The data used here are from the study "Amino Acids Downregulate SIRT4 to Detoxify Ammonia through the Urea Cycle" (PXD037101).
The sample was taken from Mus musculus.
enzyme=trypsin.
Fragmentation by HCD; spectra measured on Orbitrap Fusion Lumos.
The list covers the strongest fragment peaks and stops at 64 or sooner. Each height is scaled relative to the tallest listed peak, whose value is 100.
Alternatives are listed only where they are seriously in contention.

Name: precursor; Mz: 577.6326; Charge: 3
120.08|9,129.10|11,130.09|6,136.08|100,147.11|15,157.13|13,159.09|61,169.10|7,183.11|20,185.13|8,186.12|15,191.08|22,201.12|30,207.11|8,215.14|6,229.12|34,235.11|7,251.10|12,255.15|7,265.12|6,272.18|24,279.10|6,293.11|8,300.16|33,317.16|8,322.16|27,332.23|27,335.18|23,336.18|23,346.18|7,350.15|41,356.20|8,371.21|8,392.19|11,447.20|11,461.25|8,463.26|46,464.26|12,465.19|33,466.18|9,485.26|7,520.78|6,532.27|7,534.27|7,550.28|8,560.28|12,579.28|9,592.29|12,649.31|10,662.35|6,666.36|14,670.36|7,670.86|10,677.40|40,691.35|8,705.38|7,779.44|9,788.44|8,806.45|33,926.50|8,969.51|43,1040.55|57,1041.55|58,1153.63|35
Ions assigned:
y1 +K: 147.11
y2 +K[Carbamidomethyl]: 332.23
y5 +TIM: 677.40
y6 +E: 806.45
y7 +Y: 969.51
y7^2: 485.26
y8 +A: 1040.55
y8^2: 520.78
y9 +L: 1153.63
y10^2 +W: 670.36
b2 +LD: 229.12
b3 +Y: 392.19
b5 +WL: 691.35
y1-H2O: 129.10
y1-NH3: 130.09
y6-H2O: 788.44
a2: 201.12
internal-LA-CO: 157.13
internal-LA: 185.13
internal-AY-CO: 207.11
internal-TI: 215.14
internal-AY: 235.11
internal-DY-CO: 251.10
internal-YE-CO: 265.12
internal-DY: 279.10
internal-YE: 293.11
internal-MK[Carbamidomethyl]: 317.16
internal-YW-CO: 322.16
internal-TIM: 346.18
internal-YW: 350.15
internal-WLA: 371.21
internal-YWLA: 534.27
imm(Y): 136.08
imm(W): 159.09
y10^2 iso1: 670.86
y8 iso1: 1041.55
Top candidate: LDYWLAYETIMK[Carbamidomethyl]K
Conf.: 0.90
Mods: carbamidomethylation on K12 | Chemical formula: C82H123N17O22S | Theoretical neutral mass: 1729.8749 Da | Precursor mass error: +0.6 ppm | Backbone bonds with an ion: 9 of 12 | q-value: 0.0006 | Organism: Mus musculus | Precursor neutral mass: 1729.876 Da | Stretches of unproven order: L1-D2, T9-M11